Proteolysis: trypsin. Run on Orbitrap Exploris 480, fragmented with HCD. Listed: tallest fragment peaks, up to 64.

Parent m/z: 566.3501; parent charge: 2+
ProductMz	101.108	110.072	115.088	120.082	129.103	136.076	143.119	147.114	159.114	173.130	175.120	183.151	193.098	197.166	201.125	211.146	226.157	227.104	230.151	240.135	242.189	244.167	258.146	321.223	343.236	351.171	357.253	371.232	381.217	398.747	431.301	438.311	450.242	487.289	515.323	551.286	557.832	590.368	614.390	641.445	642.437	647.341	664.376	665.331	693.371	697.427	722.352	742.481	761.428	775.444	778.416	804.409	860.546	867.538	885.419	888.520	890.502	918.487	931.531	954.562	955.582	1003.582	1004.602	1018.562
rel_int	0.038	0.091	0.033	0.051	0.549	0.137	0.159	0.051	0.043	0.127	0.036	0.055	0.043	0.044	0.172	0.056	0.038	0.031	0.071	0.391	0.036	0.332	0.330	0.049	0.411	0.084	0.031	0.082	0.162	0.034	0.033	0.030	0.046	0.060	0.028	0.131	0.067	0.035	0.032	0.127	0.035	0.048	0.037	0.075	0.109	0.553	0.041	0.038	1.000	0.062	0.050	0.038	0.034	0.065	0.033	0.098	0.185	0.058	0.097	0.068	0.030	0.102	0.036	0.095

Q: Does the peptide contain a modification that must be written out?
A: No, nothing to report.

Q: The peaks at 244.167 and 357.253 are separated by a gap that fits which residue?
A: Gap of 113.086 observed, consistent with residue mass 113.084 for leucine or isoleucine (L/I).

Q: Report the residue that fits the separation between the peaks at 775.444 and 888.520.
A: The gap equals 113.076 and corresponds to leucine or isoleucine (L/I), which has a residue mass of 113.084.

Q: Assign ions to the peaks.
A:
m/z 147.114: y1 +K
m/z 244.167: y2 +P
m/z 357.253: y3 +L
m/z 515.323: y5 +SA
m/z 614.390: y6 +V
m/z 890.502: y8 +EF
m/z 1003.582: y9 +I
m/z 242.189: b2 +KI
m/z 371.232: b3 +E
m/z 775.444: b7
m/z 888.520: b8 +L
m/z 129.103: y1-H2O
m/z 226.157: y2-H2O
m/z 101.108: a1
m/z 343.236: a3
m/z 557.832: parent-NH3^2
m/z 120.082: immonium F

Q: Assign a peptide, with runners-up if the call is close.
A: KIEFVSALPK
Estimated confidence: good, 90%
Looks chimeric with: ISGIPITVGM(ox)K, charge 2, m/z 566.33; its peaks: b2 201.125, b3 258.146, y3 351.171, y4 450.242, y5 551.286, y6 664.376, y7 761.428, y9 931.531, y10 1018.562